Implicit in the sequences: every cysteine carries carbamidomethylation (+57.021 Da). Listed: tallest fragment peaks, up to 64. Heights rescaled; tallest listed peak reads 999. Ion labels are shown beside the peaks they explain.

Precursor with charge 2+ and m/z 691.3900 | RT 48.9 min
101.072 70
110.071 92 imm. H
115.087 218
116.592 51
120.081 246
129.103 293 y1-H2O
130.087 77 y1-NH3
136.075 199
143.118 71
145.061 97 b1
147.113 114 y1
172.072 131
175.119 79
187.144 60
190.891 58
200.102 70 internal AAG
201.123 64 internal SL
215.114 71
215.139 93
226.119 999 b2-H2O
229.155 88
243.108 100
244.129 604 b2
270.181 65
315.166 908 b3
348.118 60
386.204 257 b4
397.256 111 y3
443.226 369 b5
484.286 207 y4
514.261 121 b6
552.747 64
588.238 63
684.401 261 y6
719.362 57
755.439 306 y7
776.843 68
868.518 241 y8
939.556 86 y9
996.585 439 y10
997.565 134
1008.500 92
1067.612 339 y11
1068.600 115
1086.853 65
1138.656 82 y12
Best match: (+43.01)-TVAAGALASLSHLK (90%)
Calculated mass: 1380.7725 Da; Precursor error: -5.1 ppm; Intensity explained: 73%; Taxon: Homo sapiens; Neutral mass: 1380.765 Da; Residues whose order the peaks leave open: S9-L10, H12-L13

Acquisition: The sample was taken from Homo sapiens. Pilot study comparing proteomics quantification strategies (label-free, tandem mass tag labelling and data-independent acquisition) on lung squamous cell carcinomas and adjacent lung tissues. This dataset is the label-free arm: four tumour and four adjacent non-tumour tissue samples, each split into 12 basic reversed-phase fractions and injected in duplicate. Conditions of this sample: material: lung tissue; clinical group: lung squamous cell carcinoma tumor; method: label-free LC-MS/MS, Q Exactive, basic reversed-phase fractionation; fraction: bRPLC fraction 10. The protease here was trypsin. Ion dissociation was performed by HCD.